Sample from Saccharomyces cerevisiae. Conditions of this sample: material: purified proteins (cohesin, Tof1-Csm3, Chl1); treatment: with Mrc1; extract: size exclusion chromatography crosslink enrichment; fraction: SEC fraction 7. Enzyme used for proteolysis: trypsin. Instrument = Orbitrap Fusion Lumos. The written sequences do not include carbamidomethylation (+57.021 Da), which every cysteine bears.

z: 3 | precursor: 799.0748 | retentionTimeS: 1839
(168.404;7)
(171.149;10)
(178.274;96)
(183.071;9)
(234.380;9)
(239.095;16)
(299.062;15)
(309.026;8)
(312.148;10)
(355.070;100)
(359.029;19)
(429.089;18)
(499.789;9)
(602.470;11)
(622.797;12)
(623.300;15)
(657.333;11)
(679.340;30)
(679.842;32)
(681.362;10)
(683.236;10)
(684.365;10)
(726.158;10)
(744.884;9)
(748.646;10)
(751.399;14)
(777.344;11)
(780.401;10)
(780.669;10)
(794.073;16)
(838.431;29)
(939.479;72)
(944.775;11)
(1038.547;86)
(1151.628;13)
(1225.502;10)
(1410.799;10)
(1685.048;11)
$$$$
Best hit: VVNKNESSSANNIVTSAGFELSK 0.90
Modified residues: none; Theoretical neutral mass: 2394.2027 Da; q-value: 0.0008; Protein: Topoisomerase 1-associated factor 1 (TOF1, P53840); Location: 315-337; Protein's organism: Saccharomyces cerevisiae; Order not fixed by the main ion series: V1-E6, S7-N12, A17-K23
Peak labels: 751.399 is y7, 838.431 is y8, 939.479 is y9, 1038.547 is y10, 1151.628 is y11, 684.365 is b6, 622.797 is b12++, 679.340 is b13++, 681.362 is y13-H2O++, 171.149 is a2, 623.300 is b12++ 13C, 679.842 is b13++ 13C